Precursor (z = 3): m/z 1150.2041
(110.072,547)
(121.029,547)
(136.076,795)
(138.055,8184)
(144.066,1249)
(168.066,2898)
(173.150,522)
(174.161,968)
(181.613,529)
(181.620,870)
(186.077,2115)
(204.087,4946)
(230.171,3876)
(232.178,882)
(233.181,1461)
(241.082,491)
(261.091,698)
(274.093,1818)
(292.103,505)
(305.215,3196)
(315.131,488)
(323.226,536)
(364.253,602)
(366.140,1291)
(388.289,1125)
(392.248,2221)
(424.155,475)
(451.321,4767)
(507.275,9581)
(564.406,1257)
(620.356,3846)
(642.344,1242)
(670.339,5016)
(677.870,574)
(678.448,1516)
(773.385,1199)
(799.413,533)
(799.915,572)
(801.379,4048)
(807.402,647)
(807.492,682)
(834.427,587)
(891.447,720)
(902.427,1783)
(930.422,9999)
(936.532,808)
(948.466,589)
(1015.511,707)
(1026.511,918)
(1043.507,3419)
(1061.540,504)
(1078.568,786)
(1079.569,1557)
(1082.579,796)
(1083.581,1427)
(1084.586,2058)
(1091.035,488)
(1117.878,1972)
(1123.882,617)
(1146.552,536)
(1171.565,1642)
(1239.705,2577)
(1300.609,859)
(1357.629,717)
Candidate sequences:
1. [TMTpro]-SDYMEIQEGVNNS[Phospho]NEDFREENLK[TMTpro] (very high, 99%)
Formula: C130[13C]14H225N34[15N]4O55PS; Error: +3.4 ppm; Species: Mus musculus; Order not shown by the fragments: V10-S13, N14-E15, F17-R18
Peak assignments: 451.321 -> y1, 564.406 -> y2, 678.448 -> y3, 807.492 -> y4, 936.532 -> y5, 1239.705 -> y7, 620.356 -> y7^2, 677.870 -> y8^2, 799.413 -> y10^2, 392.248 -> b1, 507.275 -> b2, 670.339 -> b3, 801.379 -> b4, 930.422 -> b5, 1043.507 -> b6, 1171.565 -> b7, 1300.609 -> b8, 1357.629 -> b9, 364.253 -> a1, 642.344 -> a3, 773.385 -> a4, 902.427 -> a5, 1015.511 -> a6, 261.091 -> internal-ME, 315.131 -> internal-QEG, 424.155 -> internal-YME, 136.076 -> imm(Y), 305.215 -> intact tag, 799.915 -> y10^2 M+1

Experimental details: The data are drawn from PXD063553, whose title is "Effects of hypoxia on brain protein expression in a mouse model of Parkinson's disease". Taxonomy: Mus musculus. Sample conditions: strain: C57BL/6J; material: substantia nigra; extract: phosphopeptide enrichment (Fe-NTA); method: TMTpro multiplex, Orbitrap LC-MS/MS; mixed conditions: alpha-synuclein monomer or preformed fibril injection, normoxia (21% oxygen) or hypoxia (11% oxygen). Cleaved with trypsin. Acquired with HCD fragmentation.